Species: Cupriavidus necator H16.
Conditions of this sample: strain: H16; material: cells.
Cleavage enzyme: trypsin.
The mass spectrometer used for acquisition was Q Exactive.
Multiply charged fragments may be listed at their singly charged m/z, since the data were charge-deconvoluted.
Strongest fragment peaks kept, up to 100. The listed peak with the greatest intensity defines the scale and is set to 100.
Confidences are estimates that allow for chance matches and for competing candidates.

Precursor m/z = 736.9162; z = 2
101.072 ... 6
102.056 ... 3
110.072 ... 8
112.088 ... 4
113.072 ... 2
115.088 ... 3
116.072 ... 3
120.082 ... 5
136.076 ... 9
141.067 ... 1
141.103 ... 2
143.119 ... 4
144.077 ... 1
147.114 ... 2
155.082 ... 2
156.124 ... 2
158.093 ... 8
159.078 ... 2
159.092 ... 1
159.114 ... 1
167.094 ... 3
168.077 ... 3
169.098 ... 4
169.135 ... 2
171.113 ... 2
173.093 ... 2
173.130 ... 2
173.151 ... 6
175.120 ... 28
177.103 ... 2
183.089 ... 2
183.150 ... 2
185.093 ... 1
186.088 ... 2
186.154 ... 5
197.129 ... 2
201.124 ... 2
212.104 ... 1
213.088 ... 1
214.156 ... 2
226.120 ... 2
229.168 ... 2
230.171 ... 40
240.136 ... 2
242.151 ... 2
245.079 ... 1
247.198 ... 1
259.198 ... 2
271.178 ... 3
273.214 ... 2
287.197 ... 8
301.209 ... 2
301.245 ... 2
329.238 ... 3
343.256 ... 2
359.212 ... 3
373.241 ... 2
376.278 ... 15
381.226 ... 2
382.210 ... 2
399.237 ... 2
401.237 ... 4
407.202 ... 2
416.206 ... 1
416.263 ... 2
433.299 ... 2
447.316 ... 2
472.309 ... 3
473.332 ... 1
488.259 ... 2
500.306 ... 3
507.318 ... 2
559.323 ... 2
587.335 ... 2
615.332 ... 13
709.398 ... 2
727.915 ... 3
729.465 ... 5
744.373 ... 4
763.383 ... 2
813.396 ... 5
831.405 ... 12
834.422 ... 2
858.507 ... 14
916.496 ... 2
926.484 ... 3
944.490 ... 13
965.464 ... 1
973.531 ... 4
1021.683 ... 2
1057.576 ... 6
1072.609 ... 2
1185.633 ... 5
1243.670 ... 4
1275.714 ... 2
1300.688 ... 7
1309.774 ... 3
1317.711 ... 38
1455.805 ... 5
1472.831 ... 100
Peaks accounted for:
- 101.072: immonium Q
- 102.056: immonium E
- 112.088: immonium R-NH3
- 158.093: y1-NH3
- 175.120: y1
- 230.171: cleaved tag
- 259.198: a1
- 271.178: y2-NH3
- 287.197: b1
- 373.241: a2
- 399.237: y3-NH3
- 401.237: b2
- 416.263: y3
- 472.309: a3
- 500.306: b3
- 587.335: a4
- 615.332: b4
- 727.915: prec-H2O 2+
- 729.465: y6
- 744.373: b5
- 813.396: b6-H2O
- 831.405: b6
- 858.507: y7
- 916.496: a7
- 926.484: b7-H2O
- 944.490: b7
- 973.531: y8
- 1057.576: b8
- 1072.609: y9
- 1185.633: b9
- 1472.831: prec
Candidate: (+229.16)-GNVDESLIQLR
Reliability: confident, 99%
Calculated mass: 1471.8197 Da; Precursor mass error: -1.3 ppm; Explained intensity: 59%; Bond coverage: 10 of 10; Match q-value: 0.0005; Protein: ABC-type transporter, periplasmic component: HAAT family (H16_A1043, Q0KCT6); Species: Cupriavidus necator; Measured neutral mass: 1471.818 Da